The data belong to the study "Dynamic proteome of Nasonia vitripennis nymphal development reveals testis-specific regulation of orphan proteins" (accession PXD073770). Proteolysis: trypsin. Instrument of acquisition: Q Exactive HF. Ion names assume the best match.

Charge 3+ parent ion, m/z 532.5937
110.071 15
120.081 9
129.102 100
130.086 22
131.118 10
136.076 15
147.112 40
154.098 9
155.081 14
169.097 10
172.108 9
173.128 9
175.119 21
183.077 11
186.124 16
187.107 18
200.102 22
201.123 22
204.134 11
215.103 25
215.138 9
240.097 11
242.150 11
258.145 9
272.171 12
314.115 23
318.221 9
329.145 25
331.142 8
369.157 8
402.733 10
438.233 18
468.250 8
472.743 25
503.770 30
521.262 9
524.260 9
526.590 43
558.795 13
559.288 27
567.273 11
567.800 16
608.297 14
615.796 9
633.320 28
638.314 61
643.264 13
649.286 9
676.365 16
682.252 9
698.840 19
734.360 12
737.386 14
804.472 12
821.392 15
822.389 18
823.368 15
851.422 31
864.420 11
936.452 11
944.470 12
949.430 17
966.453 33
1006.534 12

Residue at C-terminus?
K (lysine).

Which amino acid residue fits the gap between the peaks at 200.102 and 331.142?
gap=131.040; residue=methionine (M); residue mass=131.040

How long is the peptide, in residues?
Peptide length = 14 residues.

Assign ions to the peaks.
{"147.112": "y1 +K", "676.365": "y6", "402.733": "y7 2+ +K", "468.250": "y8 2+ +M", "1006.534": "y9 +A", "503.770": "y9 2+", "567.800": "y10 2+ +Q", "633.320": "y11 2+ +M", "698.840": "y12 2+ +M", "734.360": "y13 2+ +A", "200.102": "b2 +QA", "331.142": "b3 +M", "129.102": "y1-H2O", "130.086": "y1-NH3", "558.795": "y10-H2O 2+", "559.288": "y10-NH3 2+", "183.077": "b2-NH3", "314.115": "b3-NH3", "643.264": "b6-H2O", "172.108": "a2", "526.590": "p-H2O 3+"}

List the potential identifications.
QAMMQAMKDQASKK
Certainty: almost certain
Close rivals: none found
Probable second peptide in the scan: VDNVAEYQK (2+), giving b2 215.103, b3 329.145, y3 438.233, y4 567.273, y5 638.314, y6 737.386, y7 851.422, y8 966.453